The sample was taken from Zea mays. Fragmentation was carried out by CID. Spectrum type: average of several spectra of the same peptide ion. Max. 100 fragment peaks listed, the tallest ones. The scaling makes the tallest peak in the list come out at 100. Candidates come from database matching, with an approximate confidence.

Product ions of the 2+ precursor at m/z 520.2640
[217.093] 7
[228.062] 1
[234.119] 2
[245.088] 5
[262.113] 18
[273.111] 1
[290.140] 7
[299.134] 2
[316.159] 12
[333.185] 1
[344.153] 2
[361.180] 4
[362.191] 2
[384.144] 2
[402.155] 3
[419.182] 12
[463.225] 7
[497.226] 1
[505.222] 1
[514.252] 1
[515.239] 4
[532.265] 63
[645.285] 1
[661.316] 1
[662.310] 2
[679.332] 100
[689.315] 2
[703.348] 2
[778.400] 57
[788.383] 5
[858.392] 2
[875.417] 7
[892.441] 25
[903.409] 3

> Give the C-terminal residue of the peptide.
Residue: arginine (R).

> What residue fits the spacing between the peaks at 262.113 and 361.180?
Difference 99.067, in line with valine (V) (residue mass 99.068).

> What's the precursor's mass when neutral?
1038.513 Da, where the mass equals 2 times (m/z − 1.00728).

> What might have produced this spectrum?
FNVFLEDR, 99%

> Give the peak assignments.
a2 = 234.12 | b2-NH3 = 245.09 | b2 = 262.11 | y2-NH3 = 273.11 | y2 = 290.14 | a3 = 333.19 | b3-NH3 = 344.15 | b3 = 361.18 | y3-NH3 = 402.16 | y3 = 419.18 | int FLED = 505.22 | y4-H2O = 514.25 | y4-NH3 = 515.24 | y4 = 532.27 | y5-H2O = 661.32 | y5-NH3 = 662.31 | y5 = 679.33 | y6 = 778.40 | y7-NH3 = 875.42 | y7 = 892.44

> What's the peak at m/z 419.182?
m/z 419.182 corresponds to y3, i.e. the last 3 residues (EDR), charge 1+.

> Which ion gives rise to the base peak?
The peak at m/z 679.332 belongs to y5, i.e. the last 5 residues (FLEDR), charge 1+.

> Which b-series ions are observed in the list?
b2 and b3.

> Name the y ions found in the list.
y2, y3, y4, y5, y6 and y7.